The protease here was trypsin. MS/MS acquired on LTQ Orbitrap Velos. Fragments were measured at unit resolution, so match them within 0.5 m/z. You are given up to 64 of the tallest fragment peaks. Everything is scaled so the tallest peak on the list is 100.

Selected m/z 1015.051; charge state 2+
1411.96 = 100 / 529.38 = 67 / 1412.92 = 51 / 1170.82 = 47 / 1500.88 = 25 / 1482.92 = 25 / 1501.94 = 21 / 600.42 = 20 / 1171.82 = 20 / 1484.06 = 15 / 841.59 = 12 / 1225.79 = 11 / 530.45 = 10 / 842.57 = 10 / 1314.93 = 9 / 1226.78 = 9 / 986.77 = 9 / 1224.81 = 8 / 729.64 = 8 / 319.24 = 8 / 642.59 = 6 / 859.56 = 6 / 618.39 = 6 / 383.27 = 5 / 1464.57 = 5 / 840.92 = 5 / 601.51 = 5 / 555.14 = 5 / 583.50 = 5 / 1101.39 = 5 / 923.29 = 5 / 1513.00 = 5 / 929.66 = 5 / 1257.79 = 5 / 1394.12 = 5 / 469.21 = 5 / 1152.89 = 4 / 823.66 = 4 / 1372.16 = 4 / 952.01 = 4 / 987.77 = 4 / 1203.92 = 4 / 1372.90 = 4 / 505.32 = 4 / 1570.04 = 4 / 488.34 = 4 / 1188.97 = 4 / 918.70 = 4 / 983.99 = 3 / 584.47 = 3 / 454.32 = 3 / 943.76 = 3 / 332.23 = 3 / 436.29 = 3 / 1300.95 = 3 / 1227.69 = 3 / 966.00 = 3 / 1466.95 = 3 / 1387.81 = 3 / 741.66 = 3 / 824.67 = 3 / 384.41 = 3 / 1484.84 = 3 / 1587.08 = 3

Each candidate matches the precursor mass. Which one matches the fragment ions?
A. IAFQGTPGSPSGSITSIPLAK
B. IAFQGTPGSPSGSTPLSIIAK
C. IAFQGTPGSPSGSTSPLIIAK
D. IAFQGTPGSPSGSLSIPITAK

Option D, IAFQGTPGSPSGSLSIPITAK. b and y ion matches: 15 for A, 14 for B, 14 for C and 20 for D.

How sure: 0.99
Ions assigned: y3 at 319.24, b3 at 332.23, y5 at 529.38, y5+i at 530.45, b6-18 at 600.42, b6 at 618.39, y6 at 642.59, y7 at 729.64, b9-18 at 841.59, b9 at 859.56, y19(2+) at 923.29, y9 at 929.66, y10 at 986.77, y10+i at 987.77, y12-18 at 1152.89, y12 at 1170.82, y12+i at 1171.82, y13 at 1257.79, b14 at 1300.95, y14 at 1314.93, b15 at 1387.81, y15 at 1411.96, y15+i at 1412.92, b16-18 at 1482.92, b16-18+i at 1484.06, b16 at 1500.88, b16+i at 1501.94, y16 at 1513.00